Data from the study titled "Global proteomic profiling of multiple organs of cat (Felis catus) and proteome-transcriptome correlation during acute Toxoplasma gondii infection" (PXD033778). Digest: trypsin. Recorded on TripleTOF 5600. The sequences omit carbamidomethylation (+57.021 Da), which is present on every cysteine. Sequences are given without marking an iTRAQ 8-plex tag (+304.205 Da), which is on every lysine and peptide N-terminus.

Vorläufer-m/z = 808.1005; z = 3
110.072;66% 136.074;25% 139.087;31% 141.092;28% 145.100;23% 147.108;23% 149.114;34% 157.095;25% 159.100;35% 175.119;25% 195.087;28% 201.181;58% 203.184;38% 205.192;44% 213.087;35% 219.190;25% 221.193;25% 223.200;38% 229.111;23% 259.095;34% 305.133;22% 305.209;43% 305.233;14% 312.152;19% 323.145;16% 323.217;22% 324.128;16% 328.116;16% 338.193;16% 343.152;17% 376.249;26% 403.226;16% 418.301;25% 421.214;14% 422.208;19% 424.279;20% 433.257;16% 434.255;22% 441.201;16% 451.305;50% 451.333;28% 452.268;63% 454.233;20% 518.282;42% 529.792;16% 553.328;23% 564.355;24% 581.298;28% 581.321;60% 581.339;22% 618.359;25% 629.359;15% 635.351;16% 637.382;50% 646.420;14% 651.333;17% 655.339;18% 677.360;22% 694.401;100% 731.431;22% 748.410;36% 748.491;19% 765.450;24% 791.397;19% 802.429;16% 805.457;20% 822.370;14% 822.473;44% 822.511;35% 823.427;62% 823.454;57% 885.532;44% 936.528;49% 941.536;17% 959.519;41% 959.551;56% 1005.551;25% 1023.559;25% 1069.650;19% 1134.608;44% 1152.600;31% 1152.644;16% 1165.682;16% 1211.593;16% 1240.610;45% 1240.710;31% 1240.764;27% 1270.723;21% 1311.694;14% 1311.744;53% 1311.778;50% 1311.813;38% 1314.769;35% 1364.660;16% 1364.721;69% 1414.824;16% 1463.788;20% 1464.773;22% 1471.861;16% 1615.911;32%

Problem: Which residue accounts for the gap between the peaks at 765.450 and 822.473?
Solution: The step is 57.023; glycine (G) has residue mass 57.021 and matches it.

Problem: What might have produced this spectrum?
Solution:
1. FEIELSEPDVHGQWK | 98%

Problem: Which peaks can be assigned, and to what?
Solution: 694.401 (b3) | 110.072 (immonium H) | 581.321 (b2) | 823.454 (b4) | 936.528 (b5) | 822.473 (y4) | 305.209 (tag ion) | 959.519 (y5) | 1152.600 (b7) | 1005.551 (b6-H2O) | 1023.559 (b6) | 765.450 (y3) | 553.328 (a2) | 424.279 (a1) | 312.152 (internal-PDV) | 802.429 (p-NH3^3) | 323.145 (internal-HGQ) | 403.226 (y4-NH3^2)

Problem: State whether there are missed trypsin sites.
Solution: Zero.